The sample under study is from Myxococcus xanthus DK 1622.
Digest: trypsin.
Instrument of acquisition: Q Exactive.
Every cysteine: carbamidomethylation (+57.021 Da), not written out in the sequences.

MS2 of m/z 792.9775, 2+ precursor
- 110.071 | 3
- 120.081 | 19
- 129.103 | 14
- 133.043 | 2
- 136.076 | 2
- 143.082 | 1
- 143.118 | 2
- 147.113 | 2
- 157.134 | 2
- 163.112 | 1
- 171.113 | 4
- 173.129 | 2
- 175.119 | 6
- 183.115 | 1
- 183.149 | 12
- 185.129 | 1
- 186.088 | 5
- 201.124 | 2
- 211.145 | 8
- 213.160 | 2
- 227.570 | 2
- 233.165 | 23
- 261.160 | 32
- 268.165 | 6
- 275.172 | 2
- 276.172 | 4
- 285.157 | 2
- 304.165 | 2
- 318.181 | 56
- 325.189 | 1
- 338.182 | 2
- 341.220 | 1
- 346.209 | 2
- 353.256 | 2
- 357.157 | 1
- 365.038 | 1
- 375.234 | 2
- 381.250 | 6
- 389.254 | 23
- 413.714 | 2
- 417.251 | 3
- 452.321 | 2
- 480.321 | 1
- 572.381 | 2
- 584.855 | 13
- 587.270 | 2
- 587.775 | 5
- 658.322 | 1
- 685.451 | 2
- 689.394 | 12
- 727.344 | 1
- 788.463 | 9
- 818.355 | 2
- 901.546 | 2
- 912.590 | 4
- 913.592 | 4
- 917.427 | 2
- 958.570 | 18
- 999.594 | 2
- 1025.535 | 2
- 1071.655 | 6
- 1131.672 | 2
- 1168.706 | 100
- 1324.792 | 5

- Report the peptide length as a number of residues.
  Peptide length = 15 residues.

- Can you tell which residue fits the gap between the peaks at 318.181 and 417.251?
  The peaks are 99.070 apart, matching valine (V) with residue mass 99.068.

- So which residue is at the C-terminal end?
  R, arginine.

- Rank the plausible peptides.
  LFGVPLGLVSQVISR
Estimated confidence: 99%

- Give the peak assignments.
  {"Imm-F": 120.081, "int. LG-CO": 143.118, "int. LG": 171.113, "int. IS-CO": 173.129, "y1": 175.119, "int. IS-H2O": 183.115, "int. PL-CO": 183.149, "int. IS": 201.124, "int. PL": 211.145, "int. LV": 213.160, "a2": 233.165, "b2": 261.160, "int. PLG": 268.165, "int. FGV": 304.165, "b3": 318.181, "int. QVI": 341.220, "y3": 375.234, "int. PLGL": 381.250, "a4": 389.254, "b4": 417.251, "int. PLGLV": 480.321, "y11 2+": 584.855, "y6": 689.394, "y7": 788.463, "y8": 901.546, "y9": 958.570, "y10": 1071.655, "y11": 1168.706, "y13": 1324.792}
Likely also present: CPVSTICVGQAASMGAVLLLAGAK [z=3] - y1 147.113, y3 275.172, y4 346.209, b3 357.157, y6 572.381, b6 658.322, b7 818.355, y10 912.590, b8 917.427